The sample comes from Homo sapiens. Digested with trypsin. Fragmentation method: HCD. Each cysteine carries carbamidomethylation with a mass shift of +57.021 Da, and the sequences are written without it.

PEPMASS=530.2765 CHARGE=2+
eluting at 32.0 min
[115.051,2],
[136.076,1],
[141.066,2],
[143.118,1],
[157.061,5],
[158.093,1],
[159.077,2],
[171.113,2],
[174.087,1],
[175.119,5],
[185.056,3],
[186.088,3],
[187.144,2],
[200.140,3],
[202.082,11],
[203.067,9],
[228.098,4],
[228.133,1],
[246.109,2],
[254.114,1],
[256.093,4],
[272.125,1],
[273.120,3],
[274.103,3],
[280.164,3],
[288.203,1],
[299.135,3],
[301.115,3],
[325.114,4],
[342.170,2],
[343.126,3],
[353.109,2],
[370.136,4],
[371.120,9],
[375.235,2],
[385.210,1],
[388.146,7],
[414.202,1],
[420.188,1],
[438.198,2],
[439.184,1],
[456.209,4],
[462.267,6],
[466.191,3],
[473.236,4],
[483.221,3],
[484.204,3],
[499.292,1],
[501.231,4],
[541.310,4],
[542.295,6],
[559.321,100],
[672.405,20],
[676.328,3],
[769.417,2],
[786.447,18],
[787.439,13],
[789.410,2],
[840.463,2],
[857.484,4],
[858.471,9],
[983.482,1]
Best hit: SN[Deamidated]ANLPSSLR (very strong, 98%)
Theoretical neutral mass: 1058.5356 Da
Share of listed intensity explained: 73%
Organism: Homo sapiens
Measured neutral mass: 1058.538 Da
Order not fixed by the main ion series: S1-N2
Fragment matches: y1 (175.119), y2 (288.203), y3 (375.235), y4 (462.267), y5 (559.321), y5^2 (280.164), y6 (672.405), y7 (786.447), y8 (857.484), b2 (203.067), b3 (274.103), b4 (388.146), b5 (501.231), y1-NH3 (158.093), y5-H2O (541.310), y5-NH3 (542.295), y7-NH3 (769.417), y7-NH3^2 (385.210), y8-NH3 (840.463), b2-H2O (185.056), b3-H2O (256.093), b4-H2O (370.136), b4-NH3 (371.120), b5-H2O (483.221), b5-NH3 (484.204), a3 (246.109), a5 (473.236), internal-AN (186.088), internal-NL-CO (200.140), internal-NL (228.133), internal-PSS-H2O (254.114), internal-PSS (272.125), internal-N[Deamidated]AN (301.115), internal-N[Deamidated]ANL (414.202)